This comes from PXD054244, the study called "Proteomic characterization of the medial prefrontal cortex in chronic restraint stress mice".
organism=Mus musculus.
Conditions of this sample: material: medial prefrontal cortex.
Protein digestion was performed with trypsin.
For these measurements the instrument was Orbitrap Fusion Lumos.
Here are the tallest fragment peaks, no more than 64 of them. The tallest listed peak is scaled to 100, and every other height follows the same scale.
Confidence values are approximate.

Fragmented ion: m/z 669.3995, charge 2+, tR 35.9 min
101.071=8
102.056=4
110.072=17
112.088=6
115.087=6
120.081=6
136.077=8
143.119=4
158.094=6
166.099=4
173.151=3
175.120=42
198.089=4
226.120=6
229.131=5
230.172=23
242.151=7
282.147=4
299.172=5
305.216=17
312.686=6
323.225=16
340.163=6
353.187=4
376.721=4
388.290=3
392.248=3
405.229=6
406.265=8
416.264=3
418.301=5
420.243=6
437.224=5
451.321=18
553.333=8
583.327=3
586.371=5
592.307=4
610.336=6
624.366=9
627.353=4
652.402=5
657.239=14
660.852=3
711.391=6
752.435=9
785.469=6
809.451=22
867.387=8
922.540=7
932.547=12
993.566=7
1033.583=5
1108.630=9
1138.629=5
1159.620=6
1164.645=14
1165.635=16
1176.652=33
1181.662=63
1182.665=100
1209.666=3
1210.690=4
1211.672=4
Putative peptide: (tmtpro)-TFAQGLAVAR
Certainty: 0.99
Backbone bonds with an ion: 8 of 9; Source protein: Glypican-4 (Gpc4, P51655); Species: Mus musculus; Precursor neutral mass: 1336.784 Da; Order not shown by the fragments: V8-A9
Ions assigned: 101.071 = imm Q; 112.088 = imm R-NH3; 120.081 = imm F; 158.094 = y1-NH3; 175.120 = y1; 229.131 = y2-NH3; 242.151 = GLA internal; 299.172 = QGL internal; 305.216 = whole tag; 406.265 = b1; 416.264 = y4; 553.333 = b2; 586.371 = y6; 624.366 = b3; 752.435 = b4; 785.469 = y8; 809.451 = b5; 922.540 = b6; 932.547 = y9; 993.566 = b7